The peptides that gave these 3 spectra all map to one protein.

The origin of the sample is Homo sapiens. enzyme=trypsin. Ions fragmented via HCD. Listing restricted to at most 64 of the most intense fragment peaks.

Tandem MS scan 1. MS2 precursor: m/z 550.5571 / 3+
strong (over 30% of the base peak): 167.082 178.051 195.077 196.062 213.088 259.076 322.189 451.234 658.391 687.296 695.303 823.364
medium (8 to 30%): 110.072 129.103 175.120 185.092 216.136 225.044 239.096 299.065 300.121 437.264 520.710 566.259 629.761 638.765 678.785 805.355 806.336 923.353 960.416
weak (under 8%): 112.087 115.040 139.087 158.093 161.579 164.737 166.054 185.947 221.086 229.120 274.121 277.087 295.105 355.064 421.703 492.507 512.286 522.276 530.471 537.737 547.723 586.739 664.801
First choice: EM[+15.9949]PSDNHQEDEFR (0.99)
Identified fragments: y(2) at 322.189 | int. PS-18 at 167.082 | b(2)-18 at 259.076 | y(11)^2 at 687.296 | y(3) at 451.234 | y(6) at 823.364 | y(5) at 695.303 | b(2)-64 at 213.088 | y(1) at 175.120 | y(4) at 566.259 | y(10)^2 at 638.765 | int. PS at 185.092 | y(7) at 960.416 | y(6)-17 at 806.336 | imm. H at 110.072 | y(10)-18^2 at 629.761 | y(11)-17^2 at 678.785 | int. PSD at 300.121 | y(6)-18 at 805.355 | y(1)-17 at 158.093 | b(2) at 277.087 | y(9)-17^2 at 586.739 | y(8)^2 at 537.737 | imm. R-17 at 112.087

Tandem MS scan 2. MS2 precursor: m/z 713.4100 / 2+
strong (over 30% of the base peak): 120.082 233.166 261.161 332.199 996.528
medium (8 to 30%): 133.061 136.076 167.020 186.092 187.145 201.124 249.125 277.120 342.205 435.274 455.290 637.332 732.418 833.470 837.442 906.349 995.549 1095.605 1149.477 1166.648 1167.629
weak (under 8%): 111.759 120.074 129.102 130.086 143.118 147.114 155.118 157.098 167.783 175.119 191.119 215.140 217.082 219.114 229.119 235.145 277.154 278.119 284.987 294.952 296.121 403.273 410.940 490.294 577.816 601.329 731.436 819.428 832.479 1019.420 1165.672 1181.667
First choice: LFAVYTLQTLEK (0.90)
Identified fragments: imm. F at 120.082 | a(2) at 233.166 | b(2) at 261.161 | b(3) at 332.199 | y(8) at 995.549 | imm. Y at 136.076 | int. TL-28 at 187.145 | y(5)-17 at 601.329 | int. FA at 219.114 | int. FA-28 at 191.119 | y(1) at 147.114 | y(6) at 731.436 | y(7) at 832.479 | y(4) at 490.294 | int. TL at 215.140 | y(1)-17 at 130.086 | y(1)-18 at 129.102

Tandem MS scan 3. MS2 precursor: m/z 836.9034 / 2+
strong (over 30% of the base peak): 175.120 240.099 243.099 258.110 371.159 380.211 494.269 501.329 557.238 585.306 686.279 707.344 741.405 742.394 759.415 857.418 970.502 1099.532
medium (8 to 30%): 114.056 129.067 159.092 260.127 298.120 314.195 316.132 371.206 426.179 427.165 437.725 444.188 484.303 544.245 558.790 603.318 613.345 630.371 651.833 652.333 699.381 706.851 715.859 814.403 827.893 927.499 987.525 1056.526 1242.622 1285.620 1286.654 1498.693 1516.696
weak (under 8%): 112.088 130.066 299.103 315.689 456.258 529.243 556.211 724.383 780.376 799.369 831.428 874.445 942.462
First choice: [+42.0106]-AEQWELDEEGIRR (0.99)
Identified fragments: y(6) at 759.415 | b(4) at 557.238 | b(3) at 371.159 | y(6)^2 at 380.211 | y(1) at 175.120 | int. EQ at 258.110 | b(2) at 243.099 | y(4) at 501.329 | y(8)^2 at 494.269 | int. EQ-18 at 240.099 | y(6)-17 at 742.394 | b(5) at 686.279 | y(7)-17 at 857.418 | y(6)-18 at 741.405 | y(8)-17 at 970.502 | y(11)-17^2 at 707.344 | precursor-18^2 at 827.893 | y(11)^2 at 715.859 | b(1) at 114.056 | int. WE at 316.132 | y(10)-17 at 1285.620 | y(5) at 630.371 | imm. W at 159.092 | b(12) at 1498.693 | y(11)-18^2 at 706.851 | y(5)-17 at 613.345 | y(4)-17 at 484.303 | y(2)-17 at 314.195 | int. EQW at 444.188 | int. EQW-18 at 426.179 | y(6)-18^2 at 371.206 | int. WELD at 544.245 | y(8) at 987.525 | int. WE-18 at 298.120 | y(10)^2 M+1 at 652.333 | y(10)^2 at 651.833 | y(9)^2 at 558.790 | y(7)^2 at 437.725 | y(12)^2 at 780.376 | b(6) at 799.369 | a(4) at 529.243 | int. EGIR at 456.258 | imm. R-17 at 112.088 | y(7) at 874.445

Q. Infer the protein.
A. Leucine-rich repeat-containing protein 36 (LRRC36, Q1X8D7).

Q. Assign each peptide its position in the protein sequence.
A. AEQWELDEEGIRR (2-14), LFAVYTLQTLEK (118-129), EMPSDNHQEDEFR (242-254).

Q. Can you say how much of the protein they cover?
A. Of 754 residues, they cover 38 (5%).